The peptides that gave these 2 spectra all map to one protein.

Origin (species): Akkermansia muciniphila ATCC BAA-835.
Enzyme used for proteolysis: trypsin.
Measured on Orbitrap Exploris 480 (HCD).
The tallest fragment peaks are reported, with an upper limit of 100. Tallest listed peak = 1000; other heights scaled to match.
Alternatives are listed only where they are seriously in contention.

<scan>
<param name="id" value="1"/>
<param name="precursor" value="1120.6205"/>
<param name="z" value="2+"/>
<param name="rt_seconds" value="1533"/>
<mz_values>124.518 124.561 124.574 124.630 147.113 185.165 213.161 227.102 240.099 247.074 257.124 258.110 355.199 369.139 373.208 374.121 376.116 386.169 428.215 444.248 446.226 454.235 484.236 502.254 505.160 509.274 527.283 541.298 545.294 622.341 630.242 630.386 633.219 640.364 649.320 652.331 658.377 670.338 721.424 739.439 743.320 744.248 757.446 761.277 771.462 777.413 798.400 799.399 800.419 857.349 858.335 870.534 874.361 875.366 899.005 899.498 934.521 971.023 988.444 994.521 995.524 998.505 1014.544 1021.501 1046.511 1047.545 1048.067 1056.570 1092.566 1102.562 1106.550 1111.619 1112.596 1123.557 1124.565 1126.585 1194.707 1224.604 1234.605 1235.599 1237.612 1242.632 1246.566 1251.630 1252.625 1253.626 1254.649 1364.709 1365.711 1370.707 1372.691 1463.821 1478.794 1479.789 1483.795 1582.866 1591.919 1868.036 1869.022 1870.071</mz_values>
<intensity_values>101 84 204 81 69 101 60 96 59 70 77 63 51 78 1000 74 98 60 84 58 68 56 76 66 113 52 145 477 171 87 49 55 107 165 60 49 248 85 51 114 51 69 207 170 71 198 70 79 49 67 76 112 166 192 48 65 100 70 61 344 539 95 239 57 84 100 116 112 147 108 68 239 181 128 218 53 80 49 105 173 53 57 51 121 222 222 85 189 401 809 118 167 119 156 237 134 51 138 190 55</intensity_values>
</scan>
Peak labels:
  147.113 y1
  373.208 y3
  502.254 y4
  649.320 y5
  777.413 y6
  1046.511 y9
  1370.707 y12
  1483.795 y13
  1582.866 y14
  899.005 y16²⁺
  971.023 y18²⁺
  1014.544 y19²⁺
  213.161 b2
  444.248 b5
  545.294 b6
  658.377 b7
  757.446 b8
  870.534 b9
  1194.707 b12
  1463.821 b15
  1591.919 b16
  1868.036 b18
  934.521 b18²⁺
  355.199 y3-H2O
  484.236 y4-H2O
  527.283 b6-H2O
  640.364 b7-H2O
  739.439 b8-H2O
  185.165 a2
  630.386 a7
  1111.619 p-H2O²⁺
Plausible peptides:
  LVSGSTLVIPARPGDKFEPEK [99%]
Apparently also in the isolation window: MDEEQQIIQEPVQEPAPEK (2+), giving b2 247.074, b3 376.116, b4 505.160, y5 541.298, b5 633.219, y6 670.338, b6 761.277, y7 798.400, b7 874.361, y9 994.521, y11 1251.630, y12 1364.709

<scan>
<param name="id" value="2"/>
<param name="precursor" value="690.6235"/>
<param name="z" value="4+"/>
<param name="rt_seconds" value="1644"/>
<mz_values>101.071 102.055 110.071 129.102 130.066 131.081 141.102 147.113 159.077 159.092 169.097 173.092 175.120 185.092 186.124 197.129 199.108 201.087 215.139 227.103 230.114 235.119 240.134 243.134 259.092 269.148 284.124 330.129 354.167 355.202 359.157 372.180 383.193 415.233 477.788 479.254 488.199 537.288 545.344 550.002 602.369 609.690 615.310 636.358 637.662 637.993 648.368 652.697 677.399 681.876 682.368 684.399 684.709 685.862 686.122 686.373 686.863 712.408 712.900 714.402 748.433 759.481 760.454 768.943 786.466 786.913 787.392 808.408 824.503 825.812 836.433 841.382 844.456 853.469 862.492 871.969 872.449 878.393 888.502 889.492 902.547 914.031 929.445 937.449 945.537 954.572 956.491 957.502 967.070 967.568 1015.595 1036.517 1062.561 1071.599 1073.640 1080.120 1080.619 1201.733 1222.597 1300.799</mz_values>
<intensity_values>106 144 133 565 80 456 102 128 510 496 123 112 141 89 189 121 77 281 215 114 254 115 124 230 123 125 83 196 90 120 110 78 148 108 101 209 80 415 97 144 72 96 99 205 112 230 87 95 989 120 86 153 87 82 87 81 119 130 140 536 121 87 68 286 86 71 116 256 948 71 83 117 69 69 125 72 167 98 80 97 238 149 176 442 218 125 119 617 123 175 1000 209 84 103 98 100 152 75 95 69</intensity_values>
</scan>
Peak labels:
  175.120 y1
  545.344 y5
  759.481 y7
  945.537 y9
  1073.640 y10
  1201.733 y11
  1300.799 y12
  824.503 y15²⁺
  550.002 y15³⁺
  902.547 y17²⁺
  967.070 y18²⁺
  1015.595 y19²⁺
  677.399 y19³⁺
  1080.120 y20²⁺
  159.077 b2
  230.114 b3
  359.157 b4
  488.199 b5
  1071.599 y20-NH3²⁺
  131.081 a2
  686.122 p-H2O⁴⁺
  686.373 p-NH3⁴⁺
  284.124 int(PEG)
  330.129 int(AEE)
  354.167 int(EEL-H2O)
  372.180 int(EEL)
  383.193 int(PEGV)
  102.055 immonium E
  110.071 immonium H
  967.568 y18²⁺+i
  1080.619 y20²⁺+i
Plausible peptides:
  SAAEELEPEGVPHIVKKGETLSVIAR [90%]

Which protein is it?
Peptidoglycan-binding LysM (Amuc_0657, B2UPV9).

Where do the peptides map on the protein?
LVSGSTLVIPARPGDKFEPEK (186-206), SAAEELEPEGVPHIVKKGETLSVIAR (207-232).

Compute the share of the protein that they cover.
47/266 residues (18%).